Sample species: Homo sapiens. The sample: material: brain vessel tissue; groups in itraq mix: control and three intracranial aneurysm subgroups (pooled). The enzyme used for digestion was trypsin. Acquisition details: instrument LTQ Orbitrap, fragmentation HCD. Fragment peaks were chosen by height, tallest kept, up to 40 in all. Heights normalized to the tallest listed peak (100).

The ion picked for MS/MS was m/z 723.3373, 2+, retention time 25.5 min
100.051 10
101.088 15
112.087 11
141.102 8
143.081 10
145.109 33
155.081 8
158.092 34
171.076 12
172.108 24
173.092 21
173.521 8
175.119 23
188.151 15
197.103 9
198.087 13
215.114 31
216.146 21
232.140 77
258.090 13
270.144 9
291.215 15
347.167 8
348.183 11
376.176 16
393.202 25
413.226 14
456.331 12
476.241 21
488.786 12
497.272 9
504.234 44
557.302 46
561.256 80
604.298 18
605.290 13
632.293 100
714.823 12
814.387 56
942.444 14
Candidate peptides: {"(+144.10)-AC(+57.02)QGAPC(+57.02)PIDGR": "99%"}
Mods: an iTRAQ 4-plex tag on the N-terminus, carbamidomethylation on C2 and carbamidomethylation on C7
Chemical formula: C55[13C]3H96N19[15N]O19S2
Precursor error: -5.0 ppm
Matched intensity: 73%
Neutral mass: 1444.660 Da
Stretches of unproven order: P6-C7, P8-I9
Ion assignments:
immonium R-NH3	112.09
intact tag	145.11
y1-NH3	158.09
y1	175.12
a1	188.15
y2-NH3	215.11
b1	216.15
y2	232.14
int. PC(+57.02)	258.09
y3	347.17
a2	348.18
b2	376.18
a3	476.24
b3	504.23
y5	557.30
b4	561.26
a5	604.30
b5	632.29
precursor-NH3^2	714.82
y7	814.39
y9	942.44